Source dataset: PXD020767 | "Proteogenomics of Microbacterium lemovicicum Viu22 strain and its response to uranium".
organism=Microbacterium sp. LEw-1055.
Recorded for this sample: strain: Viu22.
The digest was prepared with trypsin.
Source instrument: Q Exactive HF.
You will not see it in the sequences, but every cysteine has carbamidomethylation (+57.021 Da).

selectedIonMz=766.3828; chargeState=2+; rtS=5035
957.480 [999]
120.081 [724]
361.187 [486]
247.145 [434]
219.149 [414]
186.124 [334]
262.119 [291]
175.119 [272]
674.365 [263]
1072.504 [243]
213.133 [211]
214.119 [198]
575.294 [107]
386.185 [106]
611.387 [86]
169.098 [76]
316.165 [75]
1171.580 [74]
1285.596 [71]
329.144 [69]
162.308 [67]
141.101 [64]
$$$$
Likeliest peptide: VFNVDPADVTAPMR
Probability correct: 90%
Formula: C67H106N18O21S; Calculated monoisotopic mass: 1530.7501 Da; Matched intensity: 91%; Observed mass: 1530.751 Da
Ions assigned: 175.12 (y1), 575.29 (y5), 674.37 (y6), 1072.50 (y10), 1171.58 (y11), 247.15 (b2), 361.19 (b3), 957.48 (b9), 386.19 (y3-NH3), 219.15 (a2), 141.10 (int PA-CO), 169.10 (int PA), 186.12 (int NV-CO), 214.12 (int NV), 262.12 (int FN), 329.14 (int NVD), 120.08 (imm F)